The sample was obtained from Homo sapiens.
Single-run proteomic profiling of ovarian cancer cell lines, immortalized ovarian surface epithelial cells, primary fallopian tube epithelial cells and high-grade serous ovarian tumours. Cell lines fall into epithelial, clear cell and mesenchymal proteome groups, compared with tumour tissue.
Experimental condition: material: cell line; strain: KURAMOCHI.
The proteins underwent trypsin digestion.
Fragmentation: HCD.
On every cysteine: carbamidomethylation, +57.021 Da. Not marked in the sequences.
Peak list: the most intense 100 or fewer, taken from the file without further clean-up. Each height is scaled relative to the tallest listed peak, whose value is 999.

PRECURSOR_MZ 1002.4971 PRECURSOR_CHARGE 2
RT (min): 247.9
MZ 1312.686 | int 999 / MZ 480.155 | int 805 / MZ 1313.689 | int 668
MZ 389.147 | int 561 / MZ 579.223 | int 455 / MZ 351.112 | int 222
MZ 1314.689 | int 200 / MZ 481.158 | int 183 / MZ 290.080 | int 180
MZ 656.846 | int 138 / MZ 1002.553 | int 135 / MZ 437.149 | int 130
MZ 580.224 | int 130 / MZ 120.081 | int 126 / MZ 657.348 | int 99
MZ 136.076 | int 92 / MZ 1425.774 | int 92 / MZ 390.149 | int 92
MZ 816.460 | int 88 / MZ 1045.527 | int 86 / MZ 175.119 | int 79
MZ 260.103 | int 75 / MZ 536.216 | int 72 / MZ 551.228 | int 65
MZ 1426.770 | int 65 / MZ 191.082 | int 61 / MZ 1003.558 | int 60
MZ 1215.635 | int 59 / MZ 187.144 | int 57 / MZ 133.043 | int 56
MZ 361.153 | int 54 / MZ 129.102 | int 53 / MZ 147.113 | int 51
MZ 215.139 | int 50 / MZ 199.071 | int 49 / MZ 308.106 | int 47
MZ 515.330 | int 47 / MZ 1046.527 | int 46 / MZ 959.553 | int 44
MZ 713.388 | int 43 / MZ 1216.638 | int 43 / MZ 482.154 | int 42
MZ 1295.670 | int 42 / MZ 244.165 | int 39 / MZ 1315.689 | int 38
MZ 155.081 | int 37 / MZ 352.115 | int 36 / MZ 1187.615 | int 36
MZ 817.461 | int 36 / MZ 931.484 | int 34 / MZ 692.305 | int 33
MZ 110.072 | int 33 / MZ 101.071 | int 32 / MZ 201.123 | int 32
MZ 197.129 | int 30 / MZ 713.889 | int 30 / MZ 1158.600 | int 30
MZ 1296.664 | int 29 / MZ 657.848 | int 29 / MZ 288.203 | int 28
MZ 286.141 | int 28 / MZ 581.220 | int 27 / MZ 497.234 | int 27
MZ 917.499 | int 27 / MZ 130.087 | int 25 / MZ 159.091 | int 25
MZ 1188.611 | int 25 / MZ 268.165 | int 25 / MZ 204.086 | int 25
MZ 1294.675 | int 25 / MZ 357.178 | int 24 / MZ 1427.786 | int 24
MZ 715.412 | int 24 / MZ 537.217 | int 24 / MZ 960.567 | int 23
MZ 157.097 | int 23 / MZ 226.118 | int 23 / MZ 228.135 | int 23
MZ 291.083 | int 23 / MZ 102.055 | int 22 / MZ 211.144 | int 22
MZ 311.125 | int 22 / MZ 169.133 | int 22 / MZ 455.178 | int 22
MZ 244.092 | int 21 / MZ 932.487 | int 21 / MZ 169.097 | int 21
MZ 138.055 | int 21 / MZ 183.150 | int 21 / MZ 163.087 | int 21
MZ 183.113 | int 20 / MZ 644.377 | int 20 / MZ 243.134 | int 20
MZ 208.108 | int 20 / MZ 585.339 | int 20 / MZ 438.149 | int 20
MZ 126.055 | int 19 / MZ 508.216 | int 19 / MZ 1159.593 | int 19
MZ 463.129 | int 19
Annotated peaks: E immonium 102.055; F immonium 120.081; C(cam) immonium 133.043; internal-PG 155.081; a1 163.087; y1 175.119; internal-IP-CO 183.150; b1 191.082; internal-IP 211.144; internal-LN 228.135; internal-EN 244.092; internal-IPG 268.165; y2 288.203; internal-CE 290.080; internal-CE M+1 291.083; b2 351.112; b2 M+1 352.115; internal-ENL 357.178; internal-CEV 389.147; internal-CEV M+1 390.149; b3 480.155; b3 M+1 481.158; internal-PGLND 497.234; y4 515.330; a4 551.228; b4 579.223; b4 M+1 580.224; y5 644.377; y12^2 656.846; y12^2 M+1 657.348; y12^2 M+2 657.848; b5 692.305; y13^2 713.388; y13^2 M+1 713.889; y6 715.412; y7 816.460; y7 M+1 817.461; y8 931.484; y8 M+1 932.487; y9 1045.527; y9 M+1 1046.527; y11 1215.635; y11 M+1 1216.638; y12-H2O 1294.675; y12-NH3 1295.670; y12-NH3 M+1 1296.664; y12 1312.686; y12 M+1 1313.689; y12 M+2 1314.689; y12 M+3 1315.689; y13 1425.774; y13 M+1 1426.770
Candidate: [+43.0058]-FCEVIPGLNDTAENLLR (0.99)
Monoisotopic mass: 2002.9782 Da
Share of listed intensity explained: 78%
Bond coverage: 14 of 16
Protein: Inositol-3-phosphate synthase 1 (ISYNA1, Q9NPH2)
Residues: 234-250